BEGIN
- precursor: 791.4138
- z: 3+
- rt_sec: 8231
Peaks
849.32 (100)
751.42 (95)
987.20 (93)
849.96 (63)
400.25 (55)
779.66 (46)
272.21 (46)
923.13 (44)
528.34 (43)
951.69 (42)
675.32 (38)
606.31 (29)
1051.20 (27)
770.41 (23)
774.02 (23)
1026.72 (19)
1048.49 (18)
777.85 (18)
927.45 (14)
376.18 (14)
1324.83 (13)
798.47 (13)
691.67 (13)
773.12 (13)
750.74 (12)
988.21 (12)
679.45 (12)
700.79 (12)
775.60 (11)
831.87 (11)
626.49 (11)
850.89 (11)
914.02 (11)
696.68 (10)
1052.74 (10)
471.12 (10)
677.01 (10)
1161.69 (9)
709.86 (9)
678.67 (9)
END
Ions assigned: y_2 272.21, y_3 400.25, y_5 528.34, b_10(2+) 606.31, y_6 675.32, b_6 798.47, b_14(2+) 849.32, b_15-18(2+) 914.02, b_15(2+) 923.13, b_7 927.45, b_16(2+) 951.69, b_17(2+) 987.20, b_8 1026.72, y_9 1048.49, b_18(2+) 1051.20, y_10 1161.69, b_11 1324.83
Best match: [+229.1629]-SLGDPVEVNALC[+57.0215]NVFGAQPR
Probability correct: 99%
Intensity explained: 57%
Cleavages seen: 10 of 19
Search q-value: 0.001
Protein match: Narbonolide/10-deoxymethynolide synthase PikA1 (PAPYR_8948, A0ABQ8U9J5)
Position in protein: 9592-9611
Organism: Paratrimastix pyriformis
Precursor neutral mass: 2371.220 Da
Termini: one end was not made by the enzyme

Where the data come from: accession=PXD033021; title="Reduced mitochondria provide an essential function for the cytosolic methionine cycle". Derived from Paratrimastix pyriformis. Experimental condition: material: cells; tmt channels: differential centrifugation subcellular fractions (LOPIT). Digestion: trypsin. Note that the data were acquired on Orbitrap Fusion with CID fragmentation. Fragment tolerance: 0.5 m/z.